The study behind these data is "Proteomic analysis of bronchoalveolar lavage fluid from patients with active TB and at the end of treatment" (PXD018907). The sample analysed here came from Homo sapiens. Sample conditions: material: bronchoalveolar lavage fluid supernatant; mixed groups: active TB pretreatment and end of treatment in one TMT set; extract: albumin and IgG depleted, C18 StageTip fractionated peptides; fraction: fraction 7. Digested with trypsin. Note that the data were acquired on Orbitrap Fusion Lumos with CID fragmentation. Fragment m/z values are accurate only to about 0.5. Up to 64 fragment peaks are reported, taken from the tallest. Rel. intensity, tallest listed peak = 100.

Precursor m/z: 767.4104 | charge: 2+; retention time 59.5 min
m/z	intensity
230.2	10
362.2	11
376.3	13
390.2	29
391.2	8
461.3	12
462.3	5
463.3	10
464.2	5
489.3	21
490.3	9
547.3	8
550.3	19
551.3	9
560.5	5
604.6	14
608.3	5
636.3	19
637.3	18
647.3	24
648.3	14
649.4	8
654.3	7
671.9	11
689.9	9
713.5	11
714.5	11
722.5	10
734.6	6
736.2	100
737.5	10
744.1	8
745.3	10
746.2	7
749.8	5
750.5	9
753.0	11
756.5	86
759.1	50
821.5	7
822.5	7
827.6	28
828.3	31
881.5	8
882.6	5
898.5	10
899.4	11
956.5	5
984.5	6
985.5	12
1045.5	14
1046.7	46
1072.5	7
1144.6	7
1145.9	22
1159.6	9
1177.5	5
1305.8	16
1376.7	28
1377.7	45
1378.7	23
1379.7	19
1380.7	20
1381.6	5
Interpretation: [TMT6plex]-C[Carbamidomethyl]VFQGYSSK[TMT6plex], confident, 99%
Chemical formula: C63[13C]8H110N14[15N]2O19S
Theoretical neutral mass: 1532.8063 Da
Mass error: -0.0 ppm
Bonds covered: 7 of 8
Protein's organism: Homo sapiens
Observed mass: 1532.806 Da
Order not shown by the fragments: Q4-G5
Peak assignments:
- y_1, 376.3
- y_2, 463.3
- y_3, 550.3
- y_4, 713.5
- y_6, 898.5
- y_7, 1045.5
- y_8, 1144.6
- b_1, 390.2
- b_2, 489.3
- b_3, 636.3
- b_5, 821.5
- b_6, 984.5
- y_6-NH3, 881.5
- a_1, 362.2
- a_2, 461.3
- a_3, 608.3
- a_6, 956.5
- b_1 iso1, 391.2
- b_2 iso1, 490.3
- y_3 iso1, 551.3
- y_6-NH3 iso1, 882.6